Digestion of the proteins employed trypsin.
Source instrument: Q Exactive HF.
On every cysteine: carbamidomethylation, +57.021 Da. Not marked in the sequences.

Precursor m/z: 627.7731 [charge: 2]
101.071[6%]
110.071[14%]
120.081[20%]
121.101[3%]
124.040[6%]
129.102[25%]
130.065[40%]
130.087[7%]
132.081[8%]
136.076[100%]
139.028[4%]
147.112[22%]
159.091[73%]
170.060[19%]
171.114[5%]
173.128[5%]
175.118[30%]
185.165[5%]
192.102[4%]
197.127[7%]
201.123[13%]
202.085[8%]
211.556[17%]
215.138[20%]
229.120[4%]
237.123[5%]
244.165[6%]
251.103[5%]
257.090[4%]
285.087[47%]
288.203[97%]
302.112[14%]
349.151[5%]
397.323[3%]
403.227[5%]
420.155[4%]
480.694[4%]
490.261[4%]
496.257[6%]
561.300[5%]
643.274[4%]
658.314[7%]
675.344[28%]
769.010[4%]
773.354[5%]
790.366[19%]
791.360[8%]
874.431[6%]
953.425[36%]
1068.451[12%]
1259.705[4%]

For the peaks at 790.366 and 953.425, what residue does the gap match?
The interval measures 163.059 and matches tyrosine (Y), residue mass 163.063.

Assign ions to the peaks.
136.076 immonium Y
159.091 immonium W
175.118 y(1)
288.203 y(2)
302.112 b(2)
403.227 y(3)
490.261 y(4)
561.300 y(5)
658.314 y(6)-17
675.344 y(6)
773.354 y(7)-17
790.366 y(7)
953.425 y(8)
1068.451 y(9)

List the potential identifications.
WDYDNASDLR
Confidence: high
Could also be: none close

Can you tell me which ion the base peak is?
Peak at m/z 136.076, assigned immonium Y: the immonium ion of tyrosine.

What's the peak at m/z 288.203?
The annotation at m/z 288.203 is y(2), which stands for the last 2 residues (LR), charge 1+.

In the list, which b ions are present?
b2.